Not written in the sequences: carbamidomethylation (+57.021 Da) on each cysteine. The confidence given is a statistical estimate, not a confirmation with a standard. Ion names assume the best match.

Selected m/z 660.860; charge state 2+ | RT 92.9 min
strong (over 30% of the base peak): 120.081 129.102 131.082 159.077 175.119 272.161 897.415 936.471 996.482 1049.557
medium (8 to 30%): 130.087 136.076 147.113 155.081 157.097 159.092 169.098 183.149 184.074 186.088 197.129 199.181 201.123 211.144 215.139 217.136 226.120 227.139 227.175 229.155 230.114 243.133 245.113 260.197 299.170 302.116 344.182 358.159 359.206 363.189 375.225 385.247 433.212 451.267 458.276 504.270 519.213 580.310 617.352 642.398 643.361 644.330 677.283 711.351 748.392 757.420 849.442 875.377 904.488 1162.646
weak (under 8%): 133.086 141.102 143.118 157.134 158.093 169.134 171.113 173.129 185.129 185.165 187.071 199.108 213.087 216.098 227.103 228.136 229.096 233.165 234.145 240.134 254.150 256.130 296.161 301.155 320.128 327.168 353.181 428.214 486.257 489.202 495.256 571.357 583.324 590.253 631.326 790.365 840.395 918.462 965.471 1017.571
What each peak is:
129.102 y1-H2O
130.087 y1-NH3
131.082 a2
147.113 y1
159.077 b2
254.150 b3-H2O
260.197 y2
272.161 b3
302.116 STM-H2O internal
320.128 STM internal
358.159 LED internal
375.225 y3
385.247 b4
433.212 LSTM internal
486.257 y4-H2O
489.202 MLED internal
504.270 y4
617.352 y5
748.392 y6
849.442 y7
918.462 y8-H2O
936.471 y8
1049.557 y9
1162.646 y10
Candidate peptides:
1) SALLSTMLEDLK - very high, 99%
Modifications: none
Elemental formula: C57H101N13O20S
Calculated mass: 1319.7007 Da
Share of listed intensity explained: 40%
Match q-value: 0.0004
Precursor neutral mass: 1319.705 Da

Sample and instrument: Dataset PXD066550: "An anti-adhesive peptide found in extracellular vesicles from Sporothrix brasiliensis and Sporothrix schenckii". The sample was sourced from Sporothrix sp. Digestion was done with trypsin. The instrument in this experiment was Orbitrap Exploris 480; ions were fragmented by HCD.